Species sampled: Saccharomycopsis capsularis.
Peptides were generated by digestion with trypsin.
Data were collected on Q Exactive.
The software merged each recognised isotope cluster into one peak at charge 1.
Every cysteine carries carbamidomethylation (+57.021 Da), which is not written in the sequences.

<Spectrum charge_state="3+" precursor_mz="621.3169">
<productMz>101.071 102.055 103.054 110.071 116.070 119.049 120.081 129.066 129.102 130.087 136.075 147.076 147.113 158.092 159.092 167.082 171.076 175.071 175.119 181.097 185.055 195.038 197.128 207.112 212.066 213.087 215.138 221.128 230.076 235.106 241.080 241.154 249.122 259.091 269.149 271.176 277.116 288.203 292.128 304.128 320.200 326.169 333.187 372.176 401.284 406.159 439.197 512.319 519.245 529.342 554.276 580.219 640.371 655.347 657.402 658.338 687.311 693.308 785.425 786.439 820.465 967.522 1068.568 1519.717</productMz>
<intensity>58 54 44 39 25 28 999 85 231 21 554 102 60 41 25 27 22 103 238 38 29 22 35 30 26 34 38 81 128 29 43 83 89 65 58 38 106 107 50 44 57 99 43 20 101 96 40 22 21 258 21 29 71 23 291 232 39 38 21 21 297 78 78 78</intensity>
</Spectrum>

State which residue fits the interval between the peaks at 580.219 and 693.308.
The observed gap, 113.089, agrees with the residue mass of leucine or isoleucine (L/I), 113.084.

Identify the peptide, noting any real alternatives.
{"SSFEELTTFYQQILR": "99%"}

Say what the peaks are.
101.071 imm Q, 102.055 imm E, 120.081 imm F, 136.075 imm Y, 147.076 a2, 158.092 y1-NH3, 175.071 b2, 175.119 y1, 197.128 int. LT-H2O, 207.112 int. SF-CO, 215.138 int. LT, 221.128 int. TF-CO, 235.106 int. SF, 241.080 int. EE-H2O, 249.122 int. TF, 259.091 int. EE, 271.176 y2-NH3, 277.116 int. FE, 288.203 y2, 292.128 int. YQ, 304.128 b3-H2O, 372.176 int. EEL, 401.284 y3, 406.159 int. FEE, 439.197 int. FYQ, 512.319 y4-NH3, 519.245 int. FEEL, 529.342 y4, 580.219 b5, 640.371 y5-NH3, 657.402 y5, 693.308 b6, 820.465 y6, 967.522 y7, 1068.568 y8

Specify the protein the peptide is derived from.
Ras family GTPase (DASC09_061420, A0AAV5QXH3, Saccharomycopsis crataegensis), residues 92 to 106.

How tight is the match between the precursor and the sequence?
Calculated m/z: 621.3159; error: +1.7 ppm.

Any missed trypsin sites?
No missed sites.